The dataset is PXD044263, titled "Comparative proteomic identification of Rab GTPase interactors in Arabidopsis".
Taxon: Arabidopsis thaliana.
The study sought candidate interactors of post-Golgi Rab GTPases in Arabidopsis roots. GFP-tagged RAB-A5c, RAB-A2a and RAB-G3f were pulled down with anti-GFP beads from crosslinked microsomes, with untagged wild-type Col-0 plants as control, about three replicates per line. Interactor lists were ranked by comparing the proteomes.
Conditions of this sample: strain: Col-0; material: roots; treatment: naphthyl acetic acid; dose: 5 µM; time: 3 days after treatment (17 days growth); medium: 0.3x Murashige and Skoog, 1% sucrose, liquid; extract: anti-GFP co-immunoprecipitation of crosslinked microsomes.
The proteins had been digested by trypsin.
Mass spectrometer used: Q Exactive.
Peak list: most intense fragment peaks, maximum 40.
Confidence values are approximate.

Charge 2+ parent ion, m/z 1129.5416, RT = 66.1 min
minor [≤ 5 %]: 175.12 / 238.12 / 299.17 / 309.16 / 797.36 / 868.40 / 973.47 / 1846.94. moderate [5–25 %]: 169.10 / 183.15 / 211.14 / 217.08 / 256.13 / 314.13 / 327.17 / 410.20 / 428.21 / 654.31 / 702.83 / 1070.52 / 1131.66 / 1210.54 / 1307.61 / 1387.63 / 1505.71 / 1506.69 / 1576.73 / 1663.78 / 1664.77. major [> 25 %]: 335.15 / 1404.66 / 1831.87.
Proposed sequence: SEPIPASATPPPSSAASFLDC(cam)R (very high)
Elemental formula: C97H152N26O34S | Precursor error: +0.1 ppm | Explained intensity: 89% | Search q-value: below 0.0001 | Neutral mass: 2257.069 Da | Stretches of unproven order: S1-E2, P5-A6, P12-A15, S17-D20
Peak labels:
m/z 169.10: internal PA
m/z 175.12: y(1)
m/z 183.15: internal PI-28
m/z 211.14: internal PI
m/z 217.08: b(2)
m/z 238.12: internal PAS-18
m/z 256.13: internal PAS
m/z 314.13: b(3)
m/z 327.17: internal PASA
m/z 335.15: y(2)
m/z 428.21: internal PASAT
m/z 654.31: y(12)(2+)
m/z 702.83: y(13)(2+)
m/z 797.36: y(6)
m/z 868.40: y(7)
m/z 1210.54: y(11)
m/z 1307.61: y(12)
m/z 1387.63: y(13)-17
m/z 1404.66: y(13)
m/z 1505.71: y(14)
m/z 1576.73: y(15)
m/z 1663.78: y(16)
m/z 1664.77: y(16) iso1
m/z 1831.87: y(18)